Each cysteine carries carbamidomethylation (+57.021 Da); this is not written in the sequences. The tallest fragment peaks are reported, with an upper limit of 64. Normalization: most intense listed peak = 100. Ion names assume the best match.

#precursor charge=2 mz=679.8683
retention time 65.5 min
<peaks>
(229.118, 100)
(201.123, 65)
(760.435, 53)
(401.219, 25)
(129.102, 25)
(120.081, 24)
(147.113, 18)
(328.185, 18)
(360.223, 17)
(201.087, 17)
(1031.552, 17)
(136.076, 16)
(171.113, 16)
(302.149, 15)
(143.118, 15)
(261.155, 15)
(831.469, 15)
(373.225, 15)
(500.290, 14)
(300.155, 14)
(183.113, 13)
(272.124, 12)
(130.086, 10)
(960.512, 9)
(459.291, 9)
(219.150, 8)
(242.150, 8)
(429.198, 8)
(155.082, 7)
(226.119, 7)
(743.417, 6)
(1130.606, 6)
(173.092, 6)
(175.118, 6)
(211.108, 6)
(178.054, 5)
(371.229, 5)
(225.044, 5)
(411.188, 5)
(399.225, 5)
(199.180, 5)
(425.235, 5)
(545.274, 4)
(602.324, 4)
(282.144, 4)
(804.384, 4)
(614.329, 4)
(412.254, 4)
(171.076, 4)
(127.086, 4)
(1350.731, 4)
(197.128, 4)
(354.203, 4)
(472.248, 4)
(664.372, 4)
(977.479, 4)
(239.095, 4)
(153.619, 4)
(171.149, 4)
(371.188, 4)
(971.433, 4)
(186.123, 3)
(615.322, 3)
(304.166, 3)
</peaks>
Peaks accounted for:
- 120.081: imm. F
- 127.086: internal PG-28
- 129.102: y(1)-18
- 130.086: y(1)-17
- 143.118: internal VA-28
- 147.113: y(1)
- 155.082: internal PG
- 171.113: internal VA
- 173.092: internal AE-28
- 201.087: internal AE
- 201.123: a(2)
- 211.108: b(2)-18
- 226.119: internal APG
- 229.118: b(2)
- 261.155: y(2)
- 272.124: internal AEA
- 282.144: internal EVA-18
- 300.155: internal EVA
- 302.149: internal PGF
- 304.166: internal GFV
- 328.185: b(3)
- 360.223: y(3)
- 371.229: a(4)
- 399.225: b(4)
- 401.219: internal PGFV
- 429.198: internal EVAE
- 459.291: y(4)
- 472.248: y(9)-17^2
- 614.329: internal PGFVVN
- 760.435: y(7)
- 831.469: y(8)
- 960.512: y(9)
- 1031.552: y(10)
- 1130.606: y(11)
Hits:
#1 VEVAEAPGFVVNK [99%]
Observed mass: 1357.722 Da | Peptide ends: one end was not made by the enzyme

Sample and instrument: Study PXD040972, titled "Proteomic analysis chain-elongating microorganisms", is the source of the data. Conditions of this sample: organism: Clostridium kluyveri-dominated enrichment culture; material: cell pellet; medium: mineral medium. Protease: trypsin. Acquisition details: instrument Q Exactive, fragmentation HCD.